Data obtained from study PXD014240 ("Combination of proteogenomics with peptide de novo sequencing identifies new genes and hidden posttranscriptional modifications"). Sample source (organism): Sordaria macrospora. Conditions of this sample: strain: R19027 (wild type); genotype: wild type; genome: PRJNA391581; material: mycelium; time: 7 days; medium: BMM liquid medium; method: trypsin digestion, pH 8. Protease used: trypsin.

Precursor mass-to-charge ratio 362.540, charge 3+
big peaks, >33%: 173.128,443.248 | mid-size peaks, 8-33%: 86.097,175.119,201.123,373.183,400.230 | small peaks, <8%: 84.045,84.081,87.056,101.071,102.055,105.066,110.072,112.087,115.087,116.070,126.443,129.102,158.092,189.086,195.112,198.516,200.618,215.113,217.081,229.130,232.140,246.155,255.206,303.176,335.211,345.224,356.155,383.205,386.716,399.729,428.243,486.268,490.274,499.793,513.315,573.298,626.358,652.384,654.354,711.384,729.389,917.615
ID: SISERIPAGR, probability 0.99
PTMs: none
Cleavages seen: 9 of 9
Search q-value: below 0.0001
Order taken from the database: none
Assignments: 84.045 is Imm-E-H2O, 86.097 is Imm-L/I, 102.055 is Imm-E, 112.087 is Imm-R-NH3, 158.092 is y1-NH3, 173.128 is a2, 175.119 is y1, 189.086 is internal SE-CO, 200.618 is y4++, 201.123 is b2, 215.113 is y2-NH3, 217.081 is internal SE, 232.140 is y2, 303.176 is y3, 335.211 is y6++, 373.183 is internal SER, 383.205 is y4-NH3, 399.729 is y7++, 400.230 is y4, 443.248 is y8++, 486.268 is internal ISER, 499.793 is y9++, 513.315 is y5, 573.298 is b5, 652.384 is y6-NH3